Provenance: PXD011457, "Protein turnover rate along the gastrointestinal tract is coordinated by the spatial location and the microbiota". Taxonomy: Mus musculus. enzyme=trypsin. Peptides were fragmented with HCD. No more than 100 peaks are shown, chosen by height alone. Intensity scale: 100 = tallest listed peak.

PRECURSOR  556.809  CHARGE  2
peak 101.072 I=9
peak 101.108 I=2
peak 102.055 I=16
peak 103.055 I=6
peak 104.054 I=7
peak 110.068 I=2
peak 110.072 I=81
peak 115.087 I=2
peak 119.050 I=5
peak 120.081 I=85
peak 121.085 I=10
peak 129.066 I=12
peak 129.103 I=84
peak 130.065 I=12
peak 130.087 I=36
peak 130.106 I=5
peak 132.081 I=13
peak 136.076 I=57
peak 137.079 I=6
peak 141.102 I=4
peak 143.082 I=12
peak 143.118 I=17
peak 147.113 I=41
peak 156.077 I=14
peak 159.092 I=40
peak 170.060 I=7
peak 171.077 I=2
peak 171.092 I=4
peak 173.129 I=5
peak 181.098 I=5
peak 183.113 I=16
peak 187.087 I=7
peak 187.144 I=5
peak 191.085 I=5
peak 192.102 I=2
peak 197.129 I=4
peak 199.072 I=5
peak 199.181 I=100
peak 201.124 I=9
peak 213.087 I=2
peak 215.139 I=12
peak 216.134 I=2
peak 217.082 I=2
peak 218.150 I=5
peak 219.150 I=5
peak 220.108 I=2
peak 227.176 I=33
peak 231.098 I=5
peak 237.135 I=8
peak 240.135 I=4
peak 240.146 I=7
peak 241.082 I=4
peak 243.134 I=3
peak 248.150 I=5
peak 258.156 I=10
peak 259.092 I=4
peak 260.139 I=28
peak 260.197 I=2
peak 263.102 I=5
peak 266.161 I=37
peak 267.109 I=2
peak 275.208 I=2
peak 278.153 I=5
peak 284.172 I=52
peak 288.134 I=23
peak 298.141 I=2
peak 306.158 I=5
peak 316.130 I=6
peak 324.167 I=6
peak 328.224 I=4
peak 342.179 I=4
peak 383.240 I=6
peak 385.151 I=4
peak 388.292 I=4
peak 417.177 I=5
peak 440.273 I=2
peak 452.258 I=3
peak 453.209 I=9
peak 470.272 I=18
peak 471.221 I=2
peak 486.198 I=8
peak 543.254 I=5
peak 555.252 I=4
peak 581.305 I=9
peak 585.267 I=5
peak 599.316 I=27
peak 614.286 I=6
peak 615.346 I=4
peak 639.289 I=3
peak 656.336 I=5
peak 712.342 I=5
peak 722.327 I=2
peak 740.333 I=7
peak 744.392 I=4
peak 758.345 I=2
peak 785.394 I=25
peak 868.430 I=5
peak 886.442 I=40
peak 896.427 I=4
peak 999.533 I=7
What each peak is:
m/z 147.11: y1 +K
m/z 284.17: y2 +H
m/z 383.24: y3 +V
m/z 470.27: y4 +S
m/z 599.32: y5 +E
m/z 785.39: y6 +W
m/z 886.44: y7 +T
m/z 999.53: y8 +L
m/z 227.18: b2 +LL
m/z 328.22: b3 +T
m/z 129.10: y1-H2O
m/z 130.09: y1-NH3
m/z 266.16: y2-H2O
m/z 452.26: y4-H2O
m/z 581.31: y5-H2O
m/z 868.43: y7-H2O
m/z 199.18: a2
m/z 187.14: int(LT-CO)
m/z 197.13: int(LT-H2O)
m/z 199.07: int(ES-H2O)
m/z 215.14: int(LT)
m/z 217.08: int(ES)
m/z 237.14: int(VH)
m/z 260.14: int(TW-CO)
m/z 288.13: int(TW)
m/z 306.16: int(SVH-H2O)
m/z 316.13: int(WE)
m/z 324.17: int(SVH)
m/z 417.18: int(TWE)
m/z 453.21: int(ESVH)
m/z 101.11: K immonium
m/z 102.06: E immonium
m/z 110.07: H immonium
m/z 159.09: W immonium
m/z 130.11: y1-H2O 13C
Possible sequences: {"LLTWESVHK": "99%"}
PTMs: none; Elemental formula: C52H81N13O14; Explained intensity: 62%; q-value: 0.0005; Protein match: Transient receptor potential cation channel subfamily M member 4 (Trpm4, Q7TN37); Protein's organism: Mus musculus; Measured neutral mass: 1111.603 Da